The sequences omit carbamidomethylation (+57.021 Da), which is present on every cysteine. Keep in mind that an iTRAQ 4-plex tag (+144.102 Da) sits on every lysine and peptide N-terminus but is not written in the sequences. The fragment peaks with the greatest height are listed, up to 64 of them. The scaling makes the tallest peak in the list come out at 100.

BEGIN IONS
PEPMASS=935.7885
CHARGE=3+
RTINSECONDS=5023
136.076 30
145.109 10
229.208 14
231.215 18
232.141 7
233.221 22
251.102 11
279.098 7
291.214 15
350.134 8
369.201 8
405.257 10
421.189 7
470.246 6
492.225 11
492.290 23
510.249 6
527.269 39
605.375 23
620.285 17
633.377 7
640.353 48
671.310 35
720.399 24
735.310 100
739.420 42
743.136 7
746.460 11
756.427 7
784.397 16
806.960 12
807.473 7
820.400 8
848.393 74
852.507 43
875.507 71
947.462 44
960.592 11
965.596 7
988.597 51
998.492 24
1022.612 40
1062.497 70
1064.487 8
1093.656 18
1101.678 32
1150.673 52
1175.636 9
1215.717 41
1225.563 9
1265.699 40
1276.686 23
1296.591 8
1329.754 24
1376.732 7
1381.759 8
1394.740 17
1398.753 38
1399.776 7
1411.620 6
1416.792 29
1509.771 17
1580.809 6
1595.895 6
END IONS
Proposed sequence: EM(+15.99)AQDLVDYADEN(+0.98)GAGLLVLGTHGR (99%)
Chemical formula: C116[13C]3H189N32[15N]O43S
Monoisotopic mass: 2804.3409 Da
Backbone bonds with an ion: 22 of 24
Precursor neutral mass: 2804.344 Da
Order taken from the database: E1-M2, G24-R25
Identified fragments:
- 232.141: y2
- 369.201: y3
- 470.246: y4
- 527.269: y5
- 640.353: y6
- 739.420: y7
- 852.507: y8
- 965.596: y9
- 1022.612: y10
- 1093.656: y11
- 1150.673: y12
- 1265.699: y13
- 1394.740: y14
- 1509.771: y15
- 1580.809: y16
- 421.189: b2
- 492.225: b3
- 620.285: b4
- 735.310: b5
- 848.393: b6
- 947.462: b7
- 1062.497: b8
- 1225.563: b9
- 1296.591: b10
- 1411.620: b11
- 510.249: y5-NH3
- 1376.732: y14-H2O
- 671.310: b5-CH4SO
- 784.397: b6-CH4SO
- 998.492: b8-CH4SO
- 820.400: a6
- 251.102: DY-CO internal
- 279.098: DY internal
- 350.134: DYA internal
- 136.076: imm. Y
- 145.109: whole tag

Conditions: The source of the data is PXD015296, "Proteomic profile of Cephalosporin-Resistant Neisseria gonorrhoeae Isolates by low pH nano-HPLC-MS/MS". Species: Neisseria gonorrhoeae. The study compares the whole-cell proteomes of three extended-spectrum cephalosporin-resistant Neisseria gonorrhoeae clinical isolates with the susceptible reference strain ATCC 49226 to explore resistance mechanisms. All four strains were labelled with iTRAQ 4plex, mixed, and fractionated by high-pH reversed-phase chromatography before low-pH nano-LC-MS/MS. Experimental condition: material: cells; medium: GC agar; time: 20 h growth; extract: whole-cell lysate, tryptic peptides; itraq channels: reference strain ATCC 49226 (114) and three cephalosporin-resistant clinical isolates (115, 116, 117). Protease for the digest: trypsin. Run on Q Exactive.